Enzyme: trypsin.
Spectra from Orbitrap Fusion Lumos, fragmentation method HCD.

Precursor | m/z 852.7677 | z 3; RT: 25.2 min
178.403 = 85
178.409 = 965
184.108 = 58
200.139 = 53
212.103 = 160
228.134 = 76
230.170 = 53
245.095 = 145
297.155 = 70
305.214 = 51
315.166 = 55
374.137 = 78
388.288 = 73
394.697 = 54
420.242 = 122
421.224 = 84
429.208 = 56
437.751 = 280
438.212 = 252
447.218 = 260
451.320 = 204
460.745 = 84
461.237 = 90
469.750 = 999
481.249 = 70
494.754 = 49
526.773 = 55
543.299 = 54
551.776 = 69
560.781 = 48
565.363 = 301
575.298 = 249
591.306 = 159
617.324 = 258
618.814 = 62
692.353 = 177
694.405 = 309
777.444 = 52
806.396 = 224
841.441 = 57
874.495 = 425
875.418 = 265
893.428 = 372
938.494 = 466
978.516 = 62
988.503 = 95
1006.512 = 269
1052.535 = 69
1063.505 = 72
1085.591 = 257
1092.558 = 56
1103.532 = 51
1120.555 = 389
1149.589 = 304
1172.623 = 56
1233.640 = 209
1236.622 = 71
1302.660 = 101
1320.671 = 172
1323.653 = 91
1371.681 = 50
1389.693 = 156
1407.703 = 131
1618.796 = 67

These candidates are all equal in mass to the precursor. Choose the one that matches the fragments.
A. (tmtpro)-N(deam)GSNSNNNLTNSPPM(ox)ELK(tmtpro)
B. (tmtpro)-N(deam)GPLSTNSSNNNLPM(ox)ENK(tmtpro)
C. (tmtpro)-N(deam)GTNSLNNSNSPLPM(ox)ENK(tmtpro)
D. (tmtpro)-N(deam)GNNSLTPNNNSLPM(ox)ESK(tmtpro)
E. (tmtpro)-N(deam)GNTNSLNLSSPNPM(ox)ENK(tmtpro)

E. Counting the matched b and y ions gives 2 for A, 9 for B, 12 for C, 4 for D and 25 for E.

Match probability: 99%
Marked peaks:
mz,ion
184.108,internal PN-CO
200.139,internal LN-CO
212.103,internal PN
228.134,internal LN
245.095,internal PM(ox)
297.155,internal NSL-H2O
305.214,cleaved tag
315.166,internal NSL
374.137,internal PM(ox)E
420.242,b1
421.224,y4²⁺
429.208,internal NSLN
437.751,y5-CH4SO²⁺
451.320,y1
460.745,y5-H2O²⁺
461.237,y5-NH3²⁺
469.750,y5²⁺
526.773,y6²⁺
543.299,y7-CH4SO²⁺
565.363,y2
575.298,y7²⁺
591.306,b3
618.814,y8²⁺
692.353,b4
694.405,y3
777.444,y4-CH4SO
806.396,b5
841.441,y4
874.495,y5-CH4SO
875.418,b6-H2O
893.428,b6
938.494,y5
978.516,a7
988.503,b7-H2O
1006.512,b7
1052.535,y6
1085.591,y7-CH4SO
1092.558,a8
1103.532,b8-NH3
1120.555,b8
1149.589,y7
1172.623,y8-CH4SO
1233.640,b9
1236.622,y8
1302.660,b10-H2O
1320.671,b10
1323.653,y9
1389.693,b11-H2O
1407.703,b11
1618.796,b13